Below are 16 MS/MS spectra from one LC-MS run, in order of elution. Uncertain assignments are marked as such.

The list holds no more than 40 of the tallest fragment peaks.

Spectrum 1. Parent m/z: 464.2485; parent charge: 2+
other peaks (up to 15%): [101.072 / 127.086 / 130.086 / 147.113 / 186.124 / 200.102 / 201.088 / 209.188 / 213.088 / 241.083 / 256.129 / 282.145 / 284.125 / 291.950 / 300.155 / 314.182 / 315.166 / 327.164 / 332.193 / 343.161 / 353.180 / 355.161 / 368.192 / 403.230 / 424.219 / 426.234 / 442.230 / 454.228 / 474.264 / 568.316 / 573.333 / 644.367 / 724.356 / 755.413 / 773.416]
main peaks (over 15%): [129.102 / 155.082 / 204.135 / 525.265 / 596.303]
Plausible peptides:
#1 [Formyl]-ASPVAAQAGK: 0.50
#2 [Formyl]-ASPVAAAQGK: 0.35
#3 [Formyl]-ASPAVAQAGK: 0.05
Observed mass: 926.482 Da
Fragment assignments for the leading candidate:
ion	m/z
y2	204.14
y1-18	129.10
b6	525.27
b3	284.13
a3	256.13
y5	474.26
y1	147.11
y1-17	130.09
y4	403.23
y2-18	186.12
y7-17^2+	314.18
b5	454.23
y7	644.37
imm Q	101.07
a5	426.23
b8	724.36

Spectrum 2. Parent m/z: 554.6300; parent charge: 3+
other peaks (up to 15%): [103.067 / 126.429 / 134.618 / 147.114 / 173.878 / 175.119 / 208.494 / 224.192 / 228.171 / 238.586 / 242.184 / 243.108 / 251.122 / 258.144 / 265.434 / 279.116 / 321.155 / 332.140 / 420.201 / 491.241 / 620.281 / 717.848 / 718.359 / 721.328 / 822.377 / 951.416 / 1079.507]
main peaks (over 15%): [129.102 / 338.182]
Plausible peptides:
#1 VKNQLKETTEAAC[Propionamide]R: 0.75
Observed mass: 1660.868 Da
Fragment assignments:
ion	m/z
y4	491.24
y8	951.42
y1	175.12
y12^2+	717.85
y5	620.28
y7	822.38
y9	1079.51
y6	721.33
b2	228.17
y3	420.20
y2-17	332.14

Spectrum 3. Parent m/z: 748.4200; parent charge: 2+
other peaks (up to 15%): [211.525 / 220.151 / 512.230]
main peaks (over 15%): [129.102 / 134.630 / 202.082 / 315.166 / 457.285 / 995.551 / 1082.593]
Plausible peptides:
#1 SNIVSPQEALPGRK: 0.90
Intensity explained: 85% | Protein: Mitochondrial peptide methionine sulfoxide reductase (MSRA, Q9UJ68) | Observed mass: 1494.825 Da | Specificity: one end was not made by the enzyme | Order not shown by the fragments: S1-N2, P6-L10, P11-K14
Fragment assignments:
ion	m/z
b2	202.08
y10	1082.59
y9	995.55
b3	315.17
y1-18	129.10
y4	457.29

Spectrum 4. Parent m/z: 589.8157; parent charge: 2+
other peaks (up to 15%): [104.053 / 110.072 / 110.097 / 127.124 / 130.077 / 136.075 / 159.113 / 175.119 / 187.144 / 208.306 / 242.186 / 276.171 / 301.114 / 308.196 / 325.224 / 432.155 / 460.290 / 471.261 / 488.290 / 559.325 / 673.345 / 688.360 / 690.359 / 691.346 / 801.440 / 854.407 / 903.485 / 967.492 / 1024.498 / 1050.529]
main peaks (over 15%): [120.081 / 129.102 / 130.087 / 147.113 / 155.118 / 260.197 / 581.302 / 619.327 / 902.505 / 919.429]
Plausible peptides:
#1 [Delta:H(2)C(2)]-KGLYMANDLK: 0.85
Intensity explained: 77% | Protein: Glutathione S-transferase kappa 1 (GSTK1, Q9Y2Q3) | Observed mass: 1177.617 Da | Order not shown by the fragments: N7-D8
Fragment assignments:
ion	m/z
y1-18	129.10
y1	147.11
y2	260.20
b8	919.43
p-17^2+	581.30
y1-17	130.09
b1	155.12
b5	619.33
y6	691.35
imm Y	136.08
b4-17	471.26
y7	854.41
a1	127.12
b4	488.29
a4	460.29
b6	690.36
y2-18	242.19
imm M	104.05
b3-17	308.20
b3	325.22
b6-17	673.35
int(AND)	301.11
y8	967.49
int(MAND)	432.16

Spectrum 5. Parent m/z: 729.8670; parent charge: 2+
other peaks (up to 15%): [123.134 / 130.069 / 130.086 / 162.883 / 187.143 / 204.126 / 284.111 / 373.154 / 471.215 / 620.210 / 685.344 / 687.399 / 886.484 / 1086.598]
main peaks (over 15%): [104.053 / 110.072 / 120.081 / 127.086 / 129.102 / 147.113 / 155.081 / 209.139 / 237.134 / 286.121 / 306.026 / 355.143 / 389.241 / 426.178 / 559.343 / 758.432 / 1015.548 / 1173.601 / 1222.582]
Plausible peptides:
#1 [Delta:H(2)C(2)]-AGMSAEQAQGLLEK: 0.90
Intensity explained: 66% | Protein: Glutathione S-transferase kappa 1 (GSTK1, Q9Y2Q3) | Observed mass: 1457.719 Da | Order not shown by the fragments: A1-G2, G10-L11, L12-E13
Fragment assignments:
ion	m/z
b2	155.08
b4-18	355.14
b3	286.12
b5-18	426.18
y1-18	129.10
a2	127.09
y9	1015.55
y5	559.34
y11	1173.60
y3	389.24
imm M	104.05
y7	758.43
y1	147.11
b4	373.15
y6	687.40
y8	886.48
y10	1086.60
y1-17	130.09

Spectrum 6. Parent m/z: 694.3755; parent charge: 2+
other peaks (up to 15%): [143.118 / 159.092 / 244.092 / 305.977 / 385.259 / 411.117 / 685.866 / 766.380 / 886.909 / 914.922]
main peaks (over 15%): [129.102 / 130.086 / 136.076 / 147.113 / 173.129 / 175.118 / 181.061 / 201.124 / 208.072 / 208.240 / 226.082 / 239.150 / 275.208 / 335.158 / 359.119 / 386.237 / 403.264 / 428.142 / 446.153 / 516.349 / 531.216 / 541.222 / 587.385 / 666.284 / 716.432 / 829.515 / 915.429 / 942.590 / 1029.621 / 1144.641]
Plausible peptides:
#1 [Acetyl]-NSDSILEAIQKK: 0.90
Intensity explained: 67% | Protein: NADH dehydrogenase [ubiquinone] flavoprotein 2, mitochondrial (NDUFV2, P19404) | Observed mass: 1386.736 Da | Order not shown by the fragments: N1-S2
Fragment assignments:
ion	m/z
y7	829.52
y1-18	129.10
b2-18	226.08
int(SI-28)	173.13
b4-18	428.14
y6	716.43
y9	1029.62
b3	359.12
y10	1144.64
y8	942.59
int(SI)	201.12
y5	587.39
y1	147.11
y3	403.26
y2	275.21
y1-17	130.09
b5-18	541.22
y3-17	386.24
y4	516.35
b4	446.15
b2	244.09
p-17^2+	685.87

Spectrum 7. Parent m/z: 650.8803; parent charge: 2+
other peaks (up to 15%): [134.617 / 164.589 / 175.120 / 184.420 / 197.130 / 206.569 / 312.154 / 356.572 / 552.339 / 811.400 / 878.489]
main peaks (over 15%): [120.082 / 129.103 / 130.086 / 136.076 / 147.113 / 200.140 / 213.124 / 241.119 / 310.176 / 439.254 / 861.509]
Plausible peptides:
#1 [Delta:H(2)C(2)]-DVAKPVIELYK: 0.80
Observed mass: 1299.746 Da
Fragment assignments:
ion	m/z
y1-18	129.10
y7	861.51
a2	213.12
b2	241.12
imm Y	136.08
int(AK)	200.14
y1	147.11
int(PVIE)	439.25
y2	310.18
y1-17	130.09
b8	878.49
int(PVIEL)	552.34
int(PV)	197.13
b3	312.15

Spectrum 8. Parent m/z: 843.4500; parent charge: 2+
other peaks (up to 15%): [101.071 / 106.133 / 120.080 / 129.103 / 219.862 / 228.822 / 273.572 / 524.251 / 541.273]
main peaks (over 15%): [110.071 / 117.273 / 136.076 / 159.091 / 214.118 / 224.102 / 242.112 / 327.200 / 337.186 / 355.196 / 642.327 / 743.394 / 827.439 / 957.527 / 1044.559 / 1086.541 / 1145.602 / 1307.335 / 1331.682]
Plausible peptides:
#1 [Delta:H(2)C(2)]-QSIWTSTISSHLATK: 0.40
Observed mass: 1684.885 Da
Fragment assignments:
ion	m/z
b2	242.11
y12	1331.68
b3	355.20
b2-18	224.10
imm W	159.09
y11	1145.60
y10	1044.56
b3-18	337.19
b5	642.33
y7	743.39
a2	214.12
y9	957.53
imm H	110.07
a3	327.20
b4-17	524.25
b4	541.27
y1-18	129.10
imm Q	101.07

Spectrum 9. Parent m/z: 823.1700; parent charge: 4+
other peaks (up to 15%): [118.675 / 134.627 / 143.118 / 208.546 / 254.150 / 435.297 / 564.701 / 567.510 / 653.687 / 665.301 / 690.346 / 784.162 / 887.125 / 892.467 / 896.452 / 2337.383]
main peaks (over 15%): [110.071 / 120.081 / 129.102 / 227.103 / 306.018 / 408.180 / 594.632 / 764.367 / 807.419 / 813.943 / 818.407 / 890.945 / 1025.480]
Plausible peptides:
#1 GVGPVKENDEIEAGIHGLVSM[Oxidation]TFKVEKPEY isolated at M+1: 0.60
Observed mass: 3288.651 Da (M+1 peak)
Fragment assignments:
ion	m/z
a2	129.10
y3	408.18
imm F	120.08
b10	1025.48
y6	764.37
int(PE)	227.10
y15^2+	890.95
imm H	110.07
p-18^4+	818.41
y7	892.47
y5	665.30
b9	896.45
int(VGP)	254.15

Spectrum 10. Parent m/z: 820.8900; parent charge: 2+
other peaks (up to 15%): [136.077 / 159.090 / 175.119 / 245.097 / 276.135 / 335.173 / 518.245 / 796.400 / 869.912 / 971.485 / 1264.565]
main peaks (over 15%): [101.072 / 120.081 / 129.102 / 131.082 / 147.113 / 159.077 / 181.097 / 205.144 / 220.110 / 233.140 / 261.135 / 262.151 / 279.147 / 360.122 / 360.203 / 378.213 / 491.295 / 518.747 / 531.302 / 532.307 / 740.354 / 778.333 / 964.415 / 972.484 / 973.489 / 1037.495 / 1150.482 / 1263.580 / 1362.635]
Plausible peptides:
#1 [Acetyl]-VHVLWWNESADSR: 0.60
Observed mass: 1639.765 Da
Fragment assignments:
ion	m/z
b2-18	261.14
y9	1150.48
y2	262.15
b2	279.15
y10	1263.58
y11	1362.64
int(SA)	159.08
y8	964.42
b3	378.21
int(SA-28)	131.08
y7	778.33
b3-18	360.20
b4	491.30
y1	175.12
imm W	159.09

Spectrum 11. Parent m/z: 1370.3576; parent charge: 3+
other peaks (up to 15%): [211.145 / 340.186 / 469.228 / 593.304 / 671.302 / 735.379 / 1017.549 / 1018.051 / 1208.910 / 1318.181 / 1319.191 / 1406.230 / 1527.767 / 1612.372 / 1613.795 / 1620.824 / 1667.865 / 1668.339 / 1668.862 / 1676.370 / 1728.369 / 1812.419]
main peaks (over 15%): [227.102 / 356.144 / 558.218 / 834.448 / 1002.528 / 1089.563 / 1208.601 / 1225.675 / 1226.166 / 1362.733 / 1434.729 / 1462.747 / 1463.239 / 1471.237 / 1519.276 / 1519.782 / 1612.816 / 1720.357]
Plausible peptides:
#1 LPEEW[Oxidation]SQWLGGSSWPGYVRPLPPAAIESPAVAAPAYSR: 0.40
Observed mass: 4108.051 Da
Fragment assignments:
ion	m/z
y29^2+ M+1	1463.24
y30^2+ M+1	1519.78
y29^2+	1462.75
y24^2+	1225.68
int(PEEW[Oxidation])	558.22
y8	834.45
int(PEE)	356.14
y11	1089.56
y30^2+	1519.28
y10	1002.53
y5	593.30
b4	469.23
y20^2+ M+1	1018.05
y17 M+1	1668.86
y34-17^2+	1812.42
b2	211.15
y17	1667.87
y32^2+	1676.37
b3	340.19
b5	671.30
y7	735.38
y20^2+	1017.55

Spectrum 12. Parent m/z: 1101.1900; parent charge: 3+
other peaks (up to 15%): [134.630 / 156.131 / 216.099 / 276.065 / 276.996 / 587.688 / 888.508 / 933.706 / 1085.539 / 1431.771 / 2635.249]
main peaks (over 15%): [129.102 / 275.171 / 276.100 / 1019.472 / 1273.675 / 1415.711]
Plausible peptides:
#1 KKADLHDEEDEQDILLAQDLEDM[Oxidation]WEQK isolated at M+1: 0.45
#2 KKADLHDEEDEQDILLAQDLEDMW[Oxidation]EQK isolated at M+1: 0.10
Observed mass: 3300.548 Da (M+1 peak)
Fragment assignments for the leading candidate:
ion	m/z
b2^2+	129.10
y2	275.17

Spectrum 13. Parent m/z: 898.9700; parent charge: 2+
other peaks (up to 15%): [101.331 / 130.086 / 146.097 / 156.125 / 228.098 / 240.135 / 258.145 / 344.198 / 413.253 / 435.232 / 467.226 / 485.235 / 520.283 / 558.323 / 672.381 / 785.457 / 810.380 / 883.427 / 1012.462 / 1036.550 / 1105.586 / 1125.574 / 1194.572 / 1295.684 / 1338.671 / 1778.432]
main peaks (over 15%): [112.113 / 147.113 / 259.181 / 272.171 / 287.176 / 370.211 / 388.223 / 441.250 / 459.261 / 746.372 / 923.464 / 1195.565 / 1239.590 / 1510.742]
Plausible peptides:
#1 [Delta:H(2)C(2)]-FLTAVNLEHPEMLEK: 0.85
Intensity explained: 73% | Protein: Glutathione S-transferase kappa 1 (GSTK1, Q9Y2Q3) | Observed mass: 1795.925 Da | Order not shown by the fragments: F1-L2, P10-E11, M12-E14
Fragment assignments:
ion	m/z
a2	259.18
y6	746.37
b2	287.18
b3	388.22
b4-18	441.25
y10	1239.59
b4	459.26
b3-18	370.21
y13	1510.74
y1	147.11
y7	883.43
y11	1338.67
b7	785.46
y8	1012.46
y4	520.28
y9	1125.57
a1	146.10
y1-17	130.09
b5	558.32
b6	672.38
y2-18	258.15

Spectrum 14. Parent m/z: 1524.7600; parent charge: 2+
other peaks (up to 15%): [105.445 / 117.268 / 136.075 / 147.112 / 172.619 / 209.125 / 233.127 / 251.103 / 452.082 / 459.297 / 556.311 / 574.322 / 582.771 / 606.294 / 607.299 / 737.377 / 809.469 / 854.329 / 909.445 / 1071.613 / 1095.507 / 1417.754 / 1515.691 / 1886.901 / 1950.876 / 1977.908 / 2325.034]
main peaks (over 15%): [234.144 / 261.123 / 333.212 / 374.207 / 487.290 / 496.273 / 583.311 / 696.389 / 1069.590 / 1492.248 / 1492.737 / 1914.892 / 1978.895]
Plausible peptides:
#1 VN[Deamidated]GELRQEGETSSMIFSIPYIISYVSK: 0.75
#2 VNGELRQEGETSSMIFSIPYIISYVSK isolated at M+1: 0.10
Protein: Oxaloacetate tautomerase FAHD1, mitochondrial (FAHD1, Q6P587) | Observed mass: 3047.505 Da
Fragment assignments for the leading candidate:
ion	m/z
y9	1069.59
int(IPY)	374.21
y5	583.31
y2	234.14
y6	696.39
y4	496.27
y3	333.21
int(IPYI)	487.29
b8-18	909.45
y7	809.47
imm Y	136.08
y1	147.11
b10-18	1095.51
int(PYIIS)	574.32

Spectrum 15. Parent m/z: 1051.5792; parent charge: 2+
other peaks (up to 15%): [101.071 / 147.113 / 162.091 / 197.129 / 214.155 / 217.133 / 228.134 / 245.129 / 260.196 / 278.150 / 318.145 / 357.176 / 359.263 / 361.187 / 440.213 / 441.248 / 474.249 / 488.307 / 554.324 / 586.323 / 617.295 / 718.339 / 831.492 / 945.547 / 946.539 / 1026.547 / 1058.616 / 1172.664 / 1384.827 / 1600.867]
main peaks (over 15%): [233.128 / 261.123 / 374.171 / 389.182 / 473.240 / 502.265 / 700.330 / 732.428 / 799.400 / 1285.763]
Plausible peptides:
#1 [Delta:H(2)C(2)]-AYQIDTVINLNVPFEVIK: 0.90
Intensity explained: 93% | Protein: GTP:AMP phosphotransferase AK3, mitochondrial (AK3, Q9UIJ7) | Observed mass: 2101.144 Da | Order not shown by the fragments: A1-Y2, P13-F14
Fragment assignments:
ion	m/z
b3	389.18
y6	732.43
a2	233.13
b2	261.12
b6-18	700.33
int(VPFE)	473.24
b4	502.27
int(PFE)	374.17
b7-18	799.40
y11	1285.76
y10	1172.66
b6	718.34
imm Q	101.07
b5	617.30
y8	945.55
int(QID)	357.18
y2	260.20
y7	831.49
int(PFEVI)	586.32
y3	359.26
int(PF)	245.13
int(IN)	228.13
y9	1058.62
a3	361.19
y4	488.31
y12	1384.83
int(NLNV)	441.25
int(PF-28)	217.13
int(VP)	197.13
y1	147.11

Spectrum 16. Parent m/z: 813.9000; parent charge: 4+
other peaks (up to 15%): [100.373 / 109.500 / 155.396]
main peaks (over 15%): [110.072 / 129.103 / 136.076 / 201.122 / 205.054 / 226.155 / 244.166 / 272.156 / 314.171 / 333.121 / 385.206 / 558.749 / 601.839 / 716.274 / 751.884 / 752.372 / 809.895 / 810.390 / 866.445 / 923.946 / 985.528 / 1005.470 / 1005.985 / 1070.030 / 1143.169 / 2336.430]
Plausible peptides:
#1 VKVWTSGQVEEYDLDADDIN[Deamidated]SRVEMKPK: 0.75
Observed mass: 3251.571 Da
Fragment assignments:
ion	m/z
y1-18	129.10
y2	244.17
y14^2+ M+1	810.39
y16^2+	923.95
imm Y	136.08
y14^2+	809.90
y13^2+	752.37
y2-18	226.16
y10^2+	601.84
b9	985.53
y15^2+	866.45
y17^2+	1005.47

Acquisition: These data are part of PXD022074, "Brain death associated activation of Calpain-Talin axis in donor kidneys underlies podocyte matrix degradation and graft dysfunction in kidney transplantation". The sample was obtained from Homo sapiens. Experimental condition: run type: fraction series; material: kidney cortex biopsy, pooled; fraction: gel slice 19. Proteins were subjected to digestion with trypsin. Instrument for these spectra: Q Exactive HF.